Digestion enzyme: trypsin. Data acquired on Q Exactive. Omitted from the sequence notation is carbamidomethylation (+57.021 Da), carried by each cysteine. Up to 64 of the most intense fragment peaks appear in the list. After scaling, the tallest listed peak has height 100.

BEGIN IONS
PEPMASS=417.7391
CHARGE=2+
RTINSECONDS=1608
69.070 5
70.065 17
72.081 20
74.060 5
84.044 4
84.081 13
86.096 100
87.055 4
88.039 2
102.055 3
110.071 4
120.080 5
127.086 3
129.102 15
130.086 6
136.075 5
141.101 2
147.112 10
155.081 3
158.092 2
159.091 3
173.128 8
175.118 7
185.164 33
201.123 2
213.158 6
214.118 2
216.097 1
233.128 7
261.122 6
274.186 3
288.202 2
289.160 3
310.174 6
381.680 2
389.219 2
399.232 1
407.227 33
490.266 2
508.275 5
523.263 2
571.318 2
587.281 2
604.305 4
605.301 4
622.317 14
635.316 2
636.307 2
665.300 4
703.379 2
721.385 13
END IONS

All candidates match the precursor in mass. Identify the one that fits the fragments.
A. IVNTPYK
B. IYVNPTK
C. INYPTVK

A, that is, IVNTPYK. Matched fragment ions of the b and y series: 7 for A, 3 for B and 2 for C.

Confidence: firm, 99%
Fragment matches: 70.065 (imm(P)), 72.081 (imm(V)), 74.060 (imm(T)), 84.081 (imm(K-NH3)), 86.096 (imm(L/I)), 87.055 (imm(N)), 129.102 (y(1)-H2O), 130.086 (y(1)-NH3), 136.075 (imm(Y)), 147.112 (y(1)), 185.164 (a(2)), 213.158 (b(2)), 214.118 (int VN), 216.097 (int NT), 233.128 (int PY-CO), 261.122 (int PY), 310.174 (y(2)), 389.219 (y(3)-H2O), 407.227 (y(3)), 490.266 (y(4)-H2O), 508.275 (y(4)), 604.305 (y(5)-H2O), 622.317 (y(5)), 703.379 (y(6)-H2O), 721.385 (y(6))